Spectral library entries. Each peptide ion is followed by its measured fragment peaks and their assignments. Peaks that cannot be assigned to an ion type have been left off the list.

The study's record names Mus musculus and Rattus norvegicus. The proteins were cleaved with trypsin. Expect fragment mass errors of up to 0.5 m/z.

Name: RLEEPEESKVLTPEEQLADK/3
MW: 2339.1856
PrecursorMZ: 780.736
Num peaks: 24
500.24 9 a4
528.27 27 b4
590.42 42 b10-H2O^2+
599.37 30 b10^2+
655.88 14 b11^2+
697.42 26 b12-H2O^2+
703.29 9 y6
729.44 11 y13^2+
754.32 30 b6
755.29 12 b6 isotope
883.37 58 b7
884.49 23 b7 isotope
929.50 100 y8
930.53 27 y8 isotope
952.47 11 b8-H2O
970.41 48 b8
971.34 12 b8 isotope
1030.52 51 y9
1031.48 10 y9 isotope
1097.71 17 b19^2+
1098.63 20 b9
1143.54 51 y10
1144.54 16 y10 isotope
1242.70 23 y11
Confidence in the match: 99%